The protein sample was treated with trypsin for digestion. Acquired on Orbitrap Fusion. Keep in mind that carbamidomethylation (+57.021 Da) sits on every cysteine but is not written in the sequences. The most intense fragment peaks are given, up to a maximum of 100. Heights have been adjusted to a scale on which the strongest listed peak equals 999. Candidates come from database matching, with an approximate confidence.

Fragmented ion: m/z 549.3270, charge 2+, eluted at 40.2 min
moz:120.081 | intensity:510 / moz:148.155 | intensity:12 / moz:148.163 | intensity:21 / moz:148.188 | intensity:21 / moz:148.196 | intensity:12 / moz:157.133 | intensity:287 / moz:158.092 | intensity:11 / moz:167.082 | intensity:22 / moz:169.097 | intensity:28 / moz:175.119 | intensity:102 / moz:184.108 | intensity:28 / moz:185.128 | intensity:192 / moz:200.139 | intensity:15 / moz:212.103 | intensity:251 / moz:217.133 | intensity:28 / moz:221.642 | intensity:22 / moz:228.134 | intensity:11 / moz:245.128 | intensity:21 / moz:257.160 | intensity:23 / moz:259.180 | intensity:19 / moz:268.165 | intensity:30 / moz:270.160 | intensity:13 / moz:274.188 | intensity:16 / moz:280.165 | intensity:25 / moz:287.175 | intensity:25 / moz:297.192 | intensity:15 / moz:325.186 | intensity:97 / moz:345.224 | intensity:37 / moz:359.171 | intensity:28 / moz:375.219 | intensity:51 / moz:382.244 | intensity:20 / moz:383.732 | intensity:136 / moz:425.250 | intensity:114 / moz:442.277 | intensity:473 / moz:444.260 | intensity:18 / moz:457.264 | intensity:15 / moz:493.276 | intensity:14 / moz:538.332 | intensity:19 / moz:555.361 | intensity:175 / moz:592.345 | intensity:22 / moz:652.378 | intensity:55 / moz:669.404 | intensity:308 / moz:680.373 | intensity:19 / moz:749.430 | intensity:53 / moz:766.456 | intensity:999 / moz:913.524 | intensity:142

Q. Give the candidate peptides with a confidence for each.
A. ALFPNLPAVR (confident)

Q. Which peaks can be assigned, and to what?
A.
* 120.081 = immonium F
* 157.133 = a2
* 158.092 = y1-17
* 169.097 = int PA
* 175.119 = y1
* 184.108 = int PN-28
* 185.128 = b2
* 200.139 = int NL-28
* 212.103 = int PN
* 217.133 = int FP-28
* 228.134 = int NL
* 245.128 = int FP
* 257.160 = y2-17
* 268.165 = int PAV
* 274.188 = y2
* 325.186 = int PNL
* 345.224 = y3
* 359.171 = int FPN
* 375.219 = y7-17^2
* 383.732 = y7^2
* 425.250 = y4-17
* 442.277 = y4
* 457.264 = y8^2
* 493.276 = int PNLPA
* 538.332 = y5-17
* 555.361 = y5
* 592.345 = int PNLPAV
* 652.378 = y6-17
* 669.404 = y6
* 749.430 = y7-17
* 766.456 = y7
* 913.524 = y8

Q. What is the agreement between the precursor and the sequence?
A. Calc. m/z 549.3269, error +0.1 ppm.